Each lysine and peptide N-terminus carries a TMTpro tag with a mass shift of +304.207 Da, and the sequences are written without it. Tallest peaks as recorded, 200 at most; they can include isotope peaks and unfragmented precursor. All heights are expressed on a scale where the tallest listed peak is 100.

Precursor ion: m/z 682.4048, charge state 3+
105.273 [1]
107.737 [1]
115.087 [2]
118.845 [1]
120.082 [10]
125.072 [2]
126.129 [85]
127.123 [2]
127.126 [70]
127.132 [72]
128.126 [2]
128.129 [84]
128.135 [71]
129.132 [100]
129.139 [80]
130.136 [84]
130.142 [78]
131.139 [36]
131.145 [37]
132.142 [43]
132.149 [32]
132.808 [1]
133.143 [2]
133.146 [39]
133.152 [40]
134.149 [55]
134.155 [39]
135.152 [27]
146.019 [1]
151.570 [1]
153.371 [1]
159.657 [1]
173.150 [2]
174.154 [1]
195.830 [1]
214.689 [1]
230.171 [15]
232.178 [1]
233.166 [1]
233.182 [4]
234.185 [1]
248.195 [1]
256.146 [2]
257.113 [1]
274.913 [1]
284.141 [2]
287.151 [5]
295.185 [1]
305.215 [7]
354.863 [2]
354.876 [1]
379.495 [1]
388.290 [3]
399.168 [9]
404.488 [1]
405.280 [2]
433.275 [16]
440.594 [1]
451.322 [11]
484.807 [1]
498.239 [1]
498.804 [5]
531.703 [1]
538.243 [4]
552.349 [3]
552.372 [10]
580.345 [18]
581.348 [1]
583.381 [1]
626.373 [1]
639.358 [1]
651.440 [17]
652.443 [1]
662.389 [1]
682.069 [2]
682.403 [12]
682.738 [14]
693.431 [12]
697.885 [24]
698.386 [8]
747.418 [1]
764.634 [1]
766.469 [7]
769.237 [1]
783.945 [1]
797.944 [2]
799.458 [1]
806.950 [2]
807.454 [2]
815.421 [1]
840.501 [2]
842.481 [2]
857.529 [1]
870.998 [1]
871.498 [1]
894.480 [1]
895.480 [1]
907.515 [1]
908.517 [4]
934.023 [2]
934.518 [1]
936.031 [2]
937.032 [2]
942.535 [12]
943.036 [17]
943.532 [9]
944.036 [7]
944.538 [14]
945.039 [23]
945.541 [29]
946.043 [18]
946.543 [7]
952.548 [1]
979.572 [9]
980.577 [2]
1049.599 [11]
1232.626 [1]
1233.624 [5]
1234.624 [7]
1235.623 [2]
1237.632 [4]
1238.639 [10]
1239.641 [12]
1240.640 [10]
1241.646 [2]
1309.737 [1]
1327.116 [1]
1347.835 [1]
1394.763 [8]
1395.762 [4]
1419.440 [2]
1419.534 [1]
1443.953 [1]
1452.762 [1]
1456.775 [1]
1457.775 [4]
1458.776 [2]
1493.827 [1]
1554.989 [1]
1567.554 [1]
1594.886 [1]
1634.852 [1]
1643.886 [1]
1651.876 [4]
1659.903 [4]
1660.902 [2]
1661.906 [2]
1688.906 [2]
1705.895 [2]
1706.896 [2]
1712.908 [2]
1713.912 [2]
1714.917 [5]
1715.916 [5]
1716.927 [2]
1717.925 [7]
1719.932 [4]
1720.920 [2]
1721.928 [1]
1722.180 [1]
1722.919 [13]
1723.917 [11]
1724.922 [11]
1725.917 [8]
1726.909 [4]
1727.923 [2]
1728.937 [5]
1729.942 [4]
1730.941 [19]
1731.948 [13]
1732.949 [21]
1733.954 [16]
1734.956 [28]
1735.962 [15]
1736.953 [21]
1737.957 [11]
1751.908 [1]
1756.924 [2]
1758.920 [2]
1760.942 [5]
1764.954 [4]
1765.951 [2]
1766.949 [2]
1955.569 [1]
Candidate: QFLFRPWDVTK
Assignment confidence: very strong
Modifications: only the fixed ones; Calculated mass: 2044.1755 Da; Cleavages seen: 10 of 10; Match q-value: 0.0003; Protein match: Ubiquitin-like modifier-activating enzyme 1 (Uba1, Q02053)
Fragment assignments: 451.322 = y1, 552.372 = y2, 651.440 = y3, 766.469 = y4, 952.548 = y5, 1049.599 = y6, 433.275 = b1, 580.345 = b2, 693.431 = b3, 840.501 = b4, 498.804 = b5^2+, 1394.763 = b8, 697.885 = b8^2+, 1493.827 = b9, 747.418 = b9^2+, 1594.886 = b10, 797.944 = b10^2+, 979.572 = b5-17, 405.280 = a1, 552.349 = a2, 682.403 = precursor^3+, 399.168 = int PWD, 498.239 = int PWDV, 120.082 = immonium F, 305.215 = tag ion, 126.129 = tag reporter, 127.123 = tag reporter, 127.126 = tag reporter, 127.132 = tag reporter, 128.126 = tag reporter, 128.129 = tag reporter, 128.135 = tag reporter, 129.132 = tag reporter, 129.139 = tag reporter, 130.136 = tag reporter, 130.142 = tag reporter, 131.139 = tag reporter, 131.145 = tag reporter, 132.142 = tag reporter, 132.149 = tag reporter, 133.143 = tag reporter, 133.146 = tag reporter, 133.152 = tag reporter, 134.149 = tag reporter, 134.155 = tag reporter, 135.152 = tag reporter, 581.348 = b2 isotope, 652.443 = y3 isotope, 682.738 = precursor^3+ isotope, 698.386 = b8^2+ isotope, 980.577 = b5-17 isotope, 1395.762 = b8 isotope

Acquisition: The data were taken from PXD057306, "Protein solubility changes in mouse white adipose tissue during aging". Taxonomy: Mus musculus. The study examines how protein solubility (the insoluble proteome) changes in mouse white adipose tissue with aging. Soluble and insoluble tissue fractions were labeled with 18-plex TMT, pooled into one mix, and analyzed as a series of basic pH reverse phase fractions. Digestion was done with trypsin. Instrument: Q Exactive HF, HCD.